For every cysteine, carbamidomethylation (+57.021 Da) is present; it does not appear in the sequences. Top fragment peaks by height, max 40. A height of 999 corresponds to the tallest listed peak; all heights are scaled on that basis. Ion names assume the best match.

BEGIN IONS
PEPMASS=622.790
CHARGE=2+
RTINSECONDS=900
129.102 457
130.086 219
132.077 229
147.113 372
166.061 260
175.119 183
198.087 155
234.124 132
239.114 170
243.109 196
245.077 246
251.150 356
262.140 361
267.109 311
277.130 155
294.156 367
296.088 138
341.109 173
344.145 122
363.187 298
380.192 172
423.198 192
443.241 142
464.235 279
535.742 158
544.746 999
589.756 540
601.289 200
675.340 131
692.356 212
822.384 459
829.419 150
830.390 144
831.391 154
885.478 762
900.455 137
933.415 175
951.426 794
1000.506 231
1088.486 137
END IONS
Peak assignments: 147.11 y1 +K | 262.14 y2 +D | 363.19 y3 +T | 464.24 y4 +T | 822.38 y7 +TQE | 951.43 y8 +E | 1088.49 y9 +H | 544.75 y9^2 | 294.16 b2 +[Carbamyl]-IH | 423.20 b3 +E | 130.09 y1-NH3 | 933.42 y8-H2O | 535.74 y9-H2O^2 | 129.10 a1 | 239.11 int HE-CO | 267.11 int HE
Best match: [Carbamyl]-IHETQETTDK
Certainty: 99%
Could also be: none
Theoretical neutral mass: 1243.5681 Da
Share of listed intensity explained: 52%
Backbone bonds with an ion: 7 of 9
Protein's organism: Homo sapiens

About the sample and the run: Sampled organism(s): Homo sapiens. Sample details: clinical group: histologically normal; time: adult; material: CD4+ T cells; extract: basic reversed-phase peptide fractionation; method: basic reversed-phase fractionation, LTQ Orbitrap Elite; fraction: 03. The proteins were cleaved with trypsin. Fragmentation method: HCD.